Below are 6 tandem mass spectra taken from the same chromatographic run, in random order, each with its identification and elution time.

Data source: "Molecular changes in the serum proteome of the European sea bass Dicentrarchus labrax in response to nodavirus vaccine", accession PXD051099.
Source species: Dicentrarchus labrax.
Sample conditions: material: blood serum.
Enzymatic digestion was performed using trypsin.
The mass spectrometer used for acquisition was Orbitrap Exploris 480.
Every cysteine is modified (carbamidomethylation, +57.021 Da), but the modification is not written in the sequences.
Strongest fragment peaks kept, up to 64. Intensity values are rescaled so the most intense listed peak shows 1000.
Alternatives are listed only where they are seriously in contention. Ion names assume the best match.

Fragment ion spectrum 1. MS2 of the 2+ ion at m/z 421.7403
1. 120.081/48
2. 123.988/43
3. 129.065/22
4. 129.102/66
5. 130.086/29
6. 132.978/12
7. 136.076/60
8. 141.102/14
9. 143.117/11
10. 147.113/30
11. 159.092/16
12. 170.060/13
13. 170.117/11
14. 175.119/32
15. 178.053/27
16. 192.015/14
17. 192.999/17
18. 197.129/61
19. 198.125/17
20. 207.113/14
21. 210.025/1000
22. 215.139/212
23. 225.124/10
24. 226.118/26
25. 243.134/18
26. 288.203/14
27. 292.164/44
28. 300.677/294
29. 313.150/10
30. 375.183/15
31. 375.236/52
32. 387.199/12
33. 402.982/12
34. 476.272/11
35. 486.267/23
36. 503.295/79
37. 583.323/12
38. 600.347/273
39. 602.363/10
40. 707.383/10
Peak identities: 175.119 [y1], 288.203 [y2], 375.236 [y3], 503.295 [y4], 600.347 [y5], 300.677 [y5^2], 243.134 [b2], 486.267 [y4-17], 583.323 [y5-17], 292.164 [y5-17^2], 225.124 [b2-18], 215.139 [a2], 313.150 [int(PQS)]
Sequence: EIPQSLR (near certain)
Elution time: 28.9 minutes

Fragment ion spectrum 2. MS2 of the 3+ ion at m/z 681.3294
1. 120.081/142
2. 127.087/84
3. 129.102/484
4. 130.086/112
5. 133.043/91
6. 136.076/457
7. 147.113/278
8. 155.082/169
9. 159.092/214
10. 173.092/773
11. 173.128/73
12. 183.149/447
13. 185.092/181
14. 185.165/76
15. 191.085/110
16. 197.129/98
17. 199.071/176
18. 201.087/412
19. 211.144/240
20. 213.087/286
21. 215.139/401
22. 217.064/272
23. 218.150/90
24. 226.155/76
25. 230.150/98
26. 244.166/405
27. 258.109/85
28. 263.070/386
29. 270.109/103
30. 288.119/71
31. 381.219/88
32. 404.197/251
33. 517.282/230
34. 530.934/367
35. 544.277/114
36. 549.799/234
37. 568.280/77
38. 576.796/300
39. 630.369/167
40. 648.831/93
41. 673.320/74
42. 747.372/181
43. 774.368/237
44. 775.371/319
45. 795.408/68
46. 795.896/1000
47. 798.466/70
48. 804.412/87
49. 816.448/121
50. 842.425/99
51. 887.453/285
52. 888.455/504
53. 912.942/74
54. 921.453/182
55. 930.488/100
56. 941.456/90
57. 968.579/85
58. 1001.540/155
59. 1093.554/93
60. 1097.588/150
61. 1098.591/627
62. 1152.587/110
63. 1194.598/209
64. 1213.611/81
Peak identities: 147.113 [y1], 244.166 [y2], 404.197 [y3], 517.282 [y4], 630.369 [y5], 816.448 [y6], 930.488 [y7], 1093.554 [y8], 1194.598 [y9], 842.425 [y13^2], 921.453 [y15^2], 201.087 [b2], 258.109 [b3], 129.102 [y1-18], 130.086 [y1-17], 226.155 [y2-18], 912.942 [y15-17^2], 173.092 [a2], 270.109 [int(EGT-18)], 288.119 [int(EGT)], 133.043 [imm. C(cam)], 136.076 [imm. Y], 159.092 [imm. W]
Sequence: AEGTEMTKTYNWLLCPK (near certain)
Elution time: 67.5 minutes

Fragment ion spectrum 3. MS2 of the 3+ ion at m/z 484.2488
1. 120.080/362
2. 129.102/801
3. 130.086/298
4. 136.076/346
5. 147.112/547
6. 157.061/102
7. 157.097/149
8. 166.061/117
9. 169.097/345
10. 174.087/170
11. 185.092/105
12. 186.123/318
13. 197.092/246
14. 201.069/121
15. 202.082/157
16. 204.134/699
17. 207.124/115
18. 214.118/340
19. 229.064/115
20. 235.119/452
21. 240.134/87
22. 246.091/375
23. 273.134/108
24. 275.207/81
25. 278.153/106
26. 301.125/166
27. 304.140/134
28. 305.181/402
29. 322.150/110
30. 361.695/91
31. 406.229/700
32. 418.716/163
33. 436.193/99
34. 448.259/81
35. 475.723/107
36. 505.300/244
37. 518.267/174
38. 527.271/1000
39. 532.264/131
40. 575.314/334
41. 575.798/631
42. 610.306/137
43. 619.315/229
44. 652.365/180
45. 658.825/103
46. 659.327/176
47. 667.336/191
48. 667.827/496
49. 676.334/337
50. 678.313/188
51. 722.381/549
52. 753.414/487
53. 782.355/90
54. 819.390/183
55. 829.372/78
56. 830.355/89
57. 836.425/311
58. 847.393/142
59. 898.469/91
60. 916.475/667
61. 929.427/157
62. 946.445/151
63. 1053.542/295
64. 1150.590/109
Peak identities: 147.112 [y1], 204.134 [y2], 305.181 [y3], 406.229 [y4], 505.300 [y5], 652.365 [y6], 753.414 [y7], 916.475 [y8], 1053.542 [y9], 527.271 [y9^2], 1150.590 [y10], 575.798 [y10^2], 619.315 [y11^2], 676.334 [y12^2], 214.118 [b2], 946.445 [b8], 129.102 [y1-18], 130.086 [y1-17], 898.469 [y8-18], 518.267 [y9-18^2], 610.306 [y11-18^2], 667.336 [y12-18^2], 667.827 [y12-17^2], 197.092 [b2-17], 186.123 [a2], 157.097 [int(SP-28)], 174.087 [int(NS-28)], 185.092 [int(SP)], 202.082 [int(NS)], 207.124 [int(PH-28)], 235.119 [int(PH)], 304.140 [int(SPH-18)], 322.150 [int(SPH)], 436.193 [int(NSPH)], 120.080 [imm. F], 136.076 [imm. Y]
Sequence: VNSPHYTFVTTGK (near certain)
Elution time: 32.2 minutes

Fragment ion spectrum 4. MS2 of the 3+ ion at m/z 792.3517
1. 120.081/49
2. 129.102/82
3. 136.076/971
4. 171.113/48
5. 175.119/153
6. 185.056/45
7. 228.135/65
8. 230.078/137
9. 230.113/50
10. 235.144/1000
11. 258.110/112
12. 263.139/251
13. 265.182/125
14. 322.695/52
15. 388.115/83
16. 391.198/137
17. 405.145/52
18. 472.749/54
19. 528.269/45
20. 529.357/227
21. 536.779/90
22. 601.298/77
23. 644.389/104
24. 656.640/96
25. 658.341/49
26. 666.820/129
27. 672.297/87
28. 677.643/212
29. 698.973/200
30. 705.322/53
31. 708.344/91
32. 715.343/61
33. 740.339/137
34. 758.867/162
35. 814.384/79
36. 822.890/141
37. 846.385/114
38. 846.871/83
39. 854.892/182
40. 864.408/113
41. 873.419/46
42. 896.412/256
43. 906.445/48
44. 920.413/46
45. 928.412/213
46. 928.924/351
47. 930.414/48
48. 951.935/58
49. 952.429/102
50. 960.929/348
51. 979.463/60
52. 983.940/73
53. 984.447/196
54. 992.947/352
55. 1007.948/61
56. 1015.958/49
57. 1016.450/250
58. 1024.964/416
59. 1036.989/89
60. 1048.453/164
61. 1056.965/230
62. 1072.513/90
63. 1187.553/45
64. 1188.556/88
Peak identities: 175.119 [y1], 529.357 [y4], 265.182 [y4^2], 644.389 [y5], 322.695 [y5^2], 472.749 [y8^2], 536.779 [y9^2], 601.298 [y10^2], 666.820 [y11^2], 740.339 [y12^2], 854.892 [y14^2], 928.412 [y15^2], 1056.965 [y17^2], 263.139 [b2], 391.198 [b3], 528.269 [y9-17^2], 708.344 [y12-64^2], 822.890 [y14-64^2], 846.385 [y14-17^2], 896.412 [y15-64^2], 1024.964 [y17-64^2], 1048.453 [y17-17^2], 235.144 [a2], 228.135 [int(VQ)], 230.113 [int(QT)], 258.110 [int(QE)], 405.145 [int(QEM[Oxidation])], 136.076 [imm. Y]
Sequence: YVQEM[Oxidation]QTM[Oxidation]MEQNADDVRVR (very likely); YVQEM[Oxidation]QTMM[Oxidation]EQNADDVRVR (long shot)
Localization is not certain.
Elution time: 34.4 minutes

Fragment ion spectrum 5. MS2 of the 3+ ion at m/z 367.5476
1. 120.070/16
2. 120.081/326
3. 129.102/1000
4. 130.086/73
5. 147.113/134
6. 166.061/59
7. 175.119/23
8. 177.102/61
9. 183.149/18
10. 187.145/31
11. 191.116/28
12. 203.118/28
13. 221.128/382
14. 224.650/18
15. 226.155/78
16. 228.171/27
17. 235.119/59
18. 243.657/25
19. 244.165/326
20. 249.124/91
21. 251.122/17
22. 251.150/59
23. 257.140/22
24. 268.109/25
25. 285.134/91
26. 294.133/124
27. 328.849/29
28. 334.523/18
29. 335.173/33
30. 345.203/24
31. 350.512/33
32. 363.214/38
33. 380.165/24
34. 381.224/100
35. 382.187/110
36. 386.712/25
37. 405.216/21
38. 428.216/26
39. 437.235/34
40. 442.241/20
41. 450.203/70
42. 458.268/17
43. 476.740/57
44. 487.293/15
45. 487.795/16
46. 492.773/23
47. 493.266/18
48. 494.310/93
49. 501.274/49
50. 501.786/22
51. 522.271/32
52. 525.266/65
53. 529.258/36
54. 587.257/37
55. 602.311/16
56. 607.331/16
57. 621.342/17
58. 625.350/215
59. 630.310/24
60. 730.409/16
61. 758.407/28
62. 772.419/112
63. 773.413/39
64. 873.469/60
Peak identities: 147.113 [y1], 244.165 [y2], 381.224 [y3], 191.116 [y3^2], 494.310 [y4], 625.350 [y5], 772.419 [y6], 386.712 [y6^2], 873.469 [y7], 437.235 [y7^2], 334.523 [y8^3], 228.171 [b2], 607.331 [b5], 129.102 [y1-18], 130.086 [y1-17], 226.155 [y2-18], 363.214 [y3-18], 492.773 [y8-17^2], 380.165 [int(TFM)], 529.258 [int(FMIH)], 120.081 [imm. F]
Sequence: VKTFMIHPK (near certain)
Elution time: 23.3 minutes

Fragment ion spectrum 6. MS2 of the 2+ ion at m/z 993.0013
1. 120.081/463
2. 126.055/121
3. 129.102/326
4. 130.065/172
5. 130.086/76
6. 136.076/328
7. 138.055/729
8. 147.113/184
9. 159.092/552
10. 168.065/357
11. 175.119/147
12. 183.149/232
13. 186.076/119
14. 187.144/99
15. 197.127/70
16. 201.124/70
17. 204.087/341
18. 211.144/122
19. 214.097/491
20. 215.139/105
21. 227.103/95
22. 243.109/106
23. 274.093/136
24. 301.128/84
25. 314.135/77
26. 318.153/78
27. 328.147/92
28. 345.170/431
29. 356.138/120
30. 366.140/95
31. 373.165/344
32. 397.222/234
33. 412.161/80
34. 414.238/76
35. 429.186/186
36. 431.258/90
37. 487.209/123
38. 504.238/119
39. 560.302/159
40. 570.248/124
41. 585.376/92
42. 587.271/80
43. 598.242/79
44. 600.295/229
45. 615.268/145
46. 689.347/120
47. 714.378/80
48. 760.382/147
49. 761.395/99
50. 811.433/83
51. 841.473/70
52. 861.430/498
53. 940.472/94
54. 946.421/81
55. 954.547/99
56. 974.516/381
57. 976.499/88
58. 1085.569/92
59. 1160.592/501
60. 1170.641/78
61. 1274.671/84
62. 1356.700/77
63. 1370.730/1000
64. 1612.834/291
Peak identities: 147.113 [y1], 431.258 [y4], 560.302 [y5], 689.347 [y6], 760.382 [y7], 861.430 [y8], 974.516 [y9], 1160.592 [y10], 1370.730 [y12], 1612.834 [y15], 373.165 [b2], 487.209 [b4], 615.268 [b5], 129.102 [y1-18], 130.086 [y1-17], 414.238 [y4-17], 598.242 [b5-17], 345.170 [a2], 587.271 [a5], 183.149 [int(PI-28)], 187.144 [int(IT-28)], 197.127 [int(IT-18)], 211.144 [int(PI)], 215.139 [int(IT)], 243.109 [int(GGQ)], 301.128 [int(WGG)], 397.222 [int(PIW)], 429.186 [int(WGGQ)], 159.092 [imm. W]
Sequence: WWGGQPIWITAEEQGVK (near certain)
Elution time: 92.0 minutes